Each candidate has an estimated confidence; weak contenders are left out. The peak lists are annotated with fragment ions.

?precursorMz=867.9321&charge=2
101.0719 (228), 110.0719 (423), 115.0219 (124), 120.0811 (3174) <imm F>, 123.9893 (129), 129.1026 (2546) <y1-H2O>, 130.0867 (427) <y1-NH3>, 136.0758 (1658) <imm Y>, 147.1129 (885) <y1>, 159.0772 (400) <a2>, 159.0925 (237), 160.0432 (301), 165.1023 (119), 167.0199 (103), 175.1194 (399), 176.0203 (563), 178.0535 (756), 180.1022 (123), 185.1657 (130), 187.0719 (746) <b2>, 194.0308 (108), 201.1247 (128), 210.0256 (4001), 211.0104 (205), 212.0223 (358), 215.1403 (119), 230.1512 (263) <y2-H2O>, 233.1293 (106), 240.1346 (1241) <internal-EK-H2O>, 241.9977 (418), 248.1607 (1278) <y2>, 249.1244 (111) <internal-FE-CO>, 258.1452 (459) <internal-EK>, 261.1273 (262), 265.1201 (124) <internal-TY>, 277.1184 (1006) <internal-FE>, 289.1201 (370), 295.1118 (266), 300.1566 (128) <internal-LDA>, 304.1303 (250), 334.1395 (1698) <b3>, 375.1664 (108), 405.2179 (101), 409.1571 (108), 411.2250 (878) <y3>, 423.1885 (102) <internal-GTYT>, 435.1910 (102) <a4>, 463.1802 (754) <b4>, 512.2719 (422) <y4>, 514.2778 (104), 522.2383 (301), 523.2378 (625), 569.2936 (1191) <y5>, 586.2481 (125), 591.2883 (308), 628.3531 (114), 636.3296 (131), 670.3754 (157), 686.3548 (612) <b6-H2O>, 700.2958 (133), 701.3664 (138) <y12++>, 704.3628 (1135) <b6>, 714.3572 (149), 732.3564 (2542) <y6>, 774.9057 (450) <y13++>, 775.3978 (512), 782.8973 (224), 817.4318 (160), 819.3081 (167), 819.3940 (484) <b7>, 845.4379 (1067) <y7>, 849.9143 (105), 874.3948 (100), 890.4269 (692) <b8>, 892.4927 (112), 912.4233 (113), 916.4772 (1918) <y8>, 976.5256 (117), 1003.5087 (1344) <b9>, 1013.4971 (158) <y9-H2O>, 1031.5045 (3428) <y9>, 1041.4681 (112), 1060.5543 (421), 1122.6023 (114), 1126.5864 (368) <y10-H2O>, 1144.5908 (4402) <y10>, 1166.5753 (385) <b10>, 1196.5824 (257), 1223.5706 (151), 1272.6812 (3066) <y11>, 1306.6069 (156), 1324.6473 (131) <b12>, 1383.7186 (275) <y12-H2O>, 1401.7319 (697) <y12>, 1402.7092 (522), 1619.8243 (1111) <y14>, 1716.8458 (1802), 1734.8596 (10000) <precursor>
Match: DAFEKLDAIYGTYTK (0.99)
Chemical formula: C80H119N17O26
Calculated monoisotopic mass: 1733.8512 Da
Share of listed intensity explained: 75%
Bond coverage: 14 of 14
Organism: Acanthamoeba castellanii
Residues the ladder does not order: none

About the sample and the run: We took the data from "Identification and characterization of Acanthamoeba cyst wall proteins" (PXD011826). Sample organism: Acanthamoeba castellanii str. Neff. Recorded for this sample: strain: Neff; material: purified mature cyst walls. Protein digestion was performed with trypsin.